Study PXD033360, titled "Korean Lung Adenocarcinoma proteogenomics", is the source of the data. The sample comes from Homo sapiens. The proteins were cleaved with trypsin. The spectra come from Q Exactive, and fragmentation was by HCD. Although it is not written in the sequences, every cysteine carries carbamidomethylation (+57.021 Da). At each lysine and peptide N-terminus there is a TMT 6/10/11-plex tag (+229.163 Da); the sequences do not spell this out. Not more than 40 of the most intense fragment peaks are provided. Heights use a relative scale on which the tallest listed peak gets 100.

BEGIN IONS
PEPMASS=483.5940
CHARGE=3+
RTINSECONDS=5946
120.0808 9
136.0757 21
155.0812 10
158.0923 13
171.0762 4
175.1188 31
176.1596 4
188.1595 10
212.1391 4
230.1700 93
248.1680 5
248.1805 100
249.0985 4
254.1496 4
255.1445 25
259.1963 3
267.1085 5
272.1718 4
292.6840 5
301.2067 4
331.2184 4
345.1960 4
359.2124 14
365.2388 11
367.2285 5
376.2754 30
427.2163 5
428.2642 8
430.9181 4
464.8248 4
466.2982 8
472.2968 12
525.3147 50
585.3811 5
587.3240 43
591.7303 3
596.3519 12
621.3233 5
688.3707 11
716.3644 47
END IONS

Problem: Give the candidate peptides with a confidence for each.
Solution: EIDEHAPGVPR (very high)

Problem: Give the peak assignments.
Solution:
| m/z | ion |
|---|---|
| 155.0812 | internal PG |
| 158.0923 | y1-NH3 |
| 175.1188 | y1 |
| 230.1700 | tag ion |
| 249.0985 | internal EH-H2O |
| 254.1496 | internal PGV |
| 255.1445 | y2-NH3 |
| 267.1085 | internal EH |
| 272.1718 | y2 |
| 331.2184 | a1 |
| 359.2124 | b1 |
| 427.2163 | b5++ |
| 428.2642 | y4 |
| 472.2968 | b2 |
| 525.3147 | y5 |
| 587.3240 | b3 |
| 596.3519 | y6 |
| 688.3707 | a4 |
| 716.3644 | b4 |

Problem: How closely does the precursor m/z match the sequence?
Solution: Compared with the calculated m/z (483.5947), the error amounts to -1.4 ppm.

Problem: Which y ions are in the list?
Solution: y1, y2, y4, y5 and y6.

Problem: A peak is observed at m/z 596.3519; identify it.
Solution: For m/z 596.3519, the assignment is y6: the last 6 residues (APGVPR), charge 1+.